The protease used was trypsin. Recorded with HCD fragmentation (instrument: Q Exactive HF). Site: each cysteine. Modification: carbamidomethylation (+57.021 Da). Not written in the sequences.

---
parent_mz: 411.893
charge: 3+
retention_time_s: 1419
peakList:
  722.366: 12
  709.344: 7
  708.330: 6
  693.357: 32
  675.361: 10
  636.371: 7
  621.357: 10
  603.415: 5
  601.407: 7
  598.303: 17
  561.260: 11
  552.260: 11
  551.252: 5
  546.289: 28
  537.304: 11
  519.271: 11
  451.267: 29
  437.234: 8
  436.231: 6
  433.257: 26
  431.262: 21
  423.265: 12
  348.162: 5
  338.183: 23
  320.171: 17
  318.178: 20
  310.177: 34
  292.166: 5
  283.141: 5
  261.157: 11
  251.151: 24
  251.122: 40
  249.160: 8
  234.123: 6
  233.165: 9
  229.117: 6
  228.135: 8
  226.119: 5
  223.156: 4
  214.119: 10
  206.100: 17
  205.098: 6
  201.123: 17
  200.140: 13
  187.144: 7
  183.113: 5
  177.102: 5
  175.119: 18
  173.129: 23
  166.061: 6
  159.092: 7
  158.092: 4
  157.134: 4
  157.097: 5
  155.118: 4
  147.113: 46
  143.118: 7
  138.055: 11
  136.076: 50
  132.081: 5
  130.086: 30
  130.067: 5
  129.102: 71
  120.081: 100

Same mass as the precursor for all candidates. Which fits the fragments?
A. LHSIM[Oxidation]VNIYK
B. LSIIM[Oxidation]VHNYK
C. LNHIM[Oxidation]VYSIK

Candidate A. b and y ions matched in the spectrum: 9 for A, 3 for B and 2 for C.

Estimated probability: 0.99
Peak annotations:
- 147.113: y_1 +K
- 310.177: y_2 +Y
- 423.265: y_3 +I
- 537.304: y_4 +N
- 636.371: y_5 +V
- 251.151: b_2 +LH
- 338.183: b_3 +S
- 451.267: b_4 +I
- 598.303: b_5 +M[Oxidation]
- 129.102: y_1-H2O
- 130.086: y_1-NH3
- 292.166: y_2-H2O
- 320.171: b_3-H2O
- 433.257: b_4-H2O
- 223.156: a_2
- 348.162: internal SIM[Oxidation]
- 136.076: immonium Y
Further peaks fit a co-eluting peptide: MFDIGNK (2+, m/z 412.70): y_2 261.157, y_3 318.178, y_4 431.262, y_5 546.289, y_6 693.357